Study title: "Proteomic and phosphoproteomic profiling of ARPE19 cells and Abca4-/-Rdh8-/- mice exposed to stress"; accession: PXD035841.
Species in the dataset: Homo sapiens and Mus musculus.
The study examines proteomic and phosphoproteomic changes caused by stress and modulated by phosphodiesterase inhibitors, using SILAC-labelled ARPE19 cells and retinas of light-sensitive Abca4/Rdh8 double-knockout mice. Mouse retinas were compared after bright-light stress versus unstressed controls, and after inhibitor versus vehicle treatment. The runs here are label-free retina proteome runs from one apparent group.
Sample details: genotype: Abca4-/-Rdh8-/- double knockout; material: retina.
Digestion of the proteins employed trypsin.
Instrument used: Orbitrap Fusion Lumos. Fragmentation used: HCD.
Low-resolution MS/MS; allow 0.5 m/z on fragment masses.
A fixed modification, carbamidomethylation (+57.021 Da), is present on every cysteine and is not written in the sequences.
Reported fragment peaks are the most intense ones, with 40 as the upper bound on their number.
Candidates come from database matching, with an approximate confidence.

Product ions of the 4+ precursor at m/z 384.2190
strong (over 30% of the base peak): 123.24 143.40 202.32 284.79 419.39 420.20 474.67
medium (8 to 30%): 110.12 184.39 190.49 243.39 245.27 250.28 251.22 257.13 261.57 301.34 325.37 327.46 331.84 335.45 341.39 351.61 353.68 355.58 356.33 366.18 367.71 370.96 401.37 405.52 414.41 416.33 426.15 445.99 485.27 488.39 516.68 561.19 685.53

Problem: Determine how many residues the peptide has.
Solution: A total of 13 residues.

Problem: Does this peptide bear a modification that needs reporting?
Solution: The answer is no.

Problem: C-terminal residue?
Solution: Arginine (R)

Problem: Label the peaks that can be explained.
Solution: 401.37 [y3 +LLR] | 370.96 [y6^2+ +SHD] | 419.39 [y7^2+ +P] | 561.19 [y10^2+ +LGI] | 474.67 [y12^3+ +YH] | 110.12 [imm(H)]

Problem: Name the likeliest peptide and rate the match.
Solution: LYHLGIPSHDLLR
Chance of being right: 0.90
Next best: LYHLGLPSHDLLR (0.10)
These differ only by I and L, which have the same mass.

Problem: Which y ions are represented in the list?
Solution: y3, y6, y7, y10 and y12.

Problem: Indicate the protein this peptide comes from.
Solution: Sterile alpha motif domain-containing protein 11 (Samd11, Q1RNF8, Mus musculus), residues 88 to 100; it is shared, with other genes numbering 1.